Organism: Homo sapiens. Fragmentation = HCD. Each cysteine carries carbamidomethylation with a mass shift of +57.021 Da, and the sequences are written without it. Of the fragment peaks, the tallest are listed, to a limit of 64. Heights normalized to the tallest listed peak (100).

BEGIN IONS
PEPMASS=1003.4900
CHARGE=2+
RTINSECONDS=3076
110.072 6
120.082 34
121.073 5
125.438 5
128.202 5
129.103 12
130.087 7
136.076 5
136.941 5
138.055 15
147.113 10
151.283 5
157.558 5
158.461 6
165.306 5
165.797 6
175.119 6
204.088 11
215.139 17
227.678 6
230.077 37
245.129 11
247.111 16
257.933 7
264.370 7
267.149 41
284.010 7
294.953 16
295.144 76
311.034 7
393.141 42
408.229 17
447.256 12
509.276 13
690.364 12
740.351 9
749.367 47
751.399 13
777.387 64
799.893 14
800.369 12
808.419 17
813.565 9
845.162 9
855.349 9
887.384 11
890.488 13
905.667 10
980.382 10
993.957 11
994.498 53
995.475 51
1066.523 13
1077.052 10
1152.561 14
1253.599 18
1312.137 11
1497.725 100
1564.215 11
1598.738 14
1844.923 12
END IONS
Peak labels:
mz,ion
120.082,F immonium
129.103,y1-H2O
130.087,y1-NH3
147.113,y1
215.139,internal-IT
245.129,internal-PF
267.149,a2
295.144,b2
408.229,b3
509.276,b4
749.367,y15^2
751.399,y7
799.893,y16^2
808.419,y8
1152.561,y12
1253.599,y13
1497.725,y15
Best match: FFITPFTSAGEGPSATFTK
Probability: 0.90
Not ruled out: none found
Mods: none; Precursor mass error: -8.9 ppm; Order not shown by the fragments: P5-F6, S8-E11, P13-T18